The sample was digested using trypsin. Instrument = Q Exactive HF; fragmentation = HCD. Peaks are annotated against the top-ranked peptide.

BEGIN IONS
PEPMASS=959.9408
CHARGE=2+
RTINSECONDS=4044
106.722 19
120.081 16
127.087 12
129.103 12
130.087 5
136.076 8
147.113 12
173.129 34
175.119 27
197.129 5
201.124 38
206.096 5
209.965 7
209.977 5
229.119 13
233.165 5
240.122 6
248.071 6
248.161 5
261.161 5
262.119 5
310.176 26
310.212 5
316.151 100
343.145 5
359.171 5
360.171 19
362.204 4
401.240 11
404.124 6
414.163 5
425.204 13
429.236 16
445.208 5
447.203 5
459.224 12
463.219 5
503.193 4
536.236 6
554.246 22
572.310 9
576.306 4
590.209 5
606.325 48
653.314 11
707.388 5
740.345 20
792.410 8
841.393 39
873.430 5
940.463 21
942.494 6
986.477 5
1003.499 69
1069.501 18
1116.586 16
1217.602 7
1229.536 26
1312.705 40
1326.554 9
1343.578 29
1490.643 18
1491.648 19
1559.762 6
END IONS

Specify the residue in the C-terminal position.
Lysine, symbol K.

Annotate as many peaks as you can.
y1 +K at 147.113, y2 +Y at 310.176, y3 +D at 425.204, y4 +E at 554.246, y5 +V at 653.314, y6 +S at 740.345, y7 +T at 841.393, y8 +V at 940.463, y9 +E at 1069.501, y10 +C[Carbamidomethyl] at 1229.536, y11 +N at 1343.578, y12 +F at 1490.643, b2 +SL at 201.124, b3 +D at 316.151, b4 +L at 429.236, b5 +F at 576.306, y1-H2O at 129.103, y1-NH3 at 130.087, y4-H2O at 536.236, y11-NH3 at 1326.554, a2 at 173.129, a4 at 401.240, internal-LD at 229.119, internal-LF-CO at 233.165, internal-LF at 261.161, internal-FN at 262.119, internal-NC[Carbamidomethyl]E at 404.124, internal-NC[Carbamidomethyl]EV at 503.193, Imm-F at 120.081, Imm-Y at 136.076, y12 isotope at 1491.648

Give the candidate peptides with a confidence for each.
  SLDLFNC[Carbamidomethyl]EVTSVEDYK | confident, 99%

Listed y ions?
y1, y2, y3, y4, y5, y6, y7, y8, y9, y10, y11 and y12.

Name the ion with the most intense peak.
The signal at m/z 316.151 is annotated b3: the first 3 residues (SLD), charge 1+.

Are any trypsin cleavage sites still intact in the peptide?
No missed sites.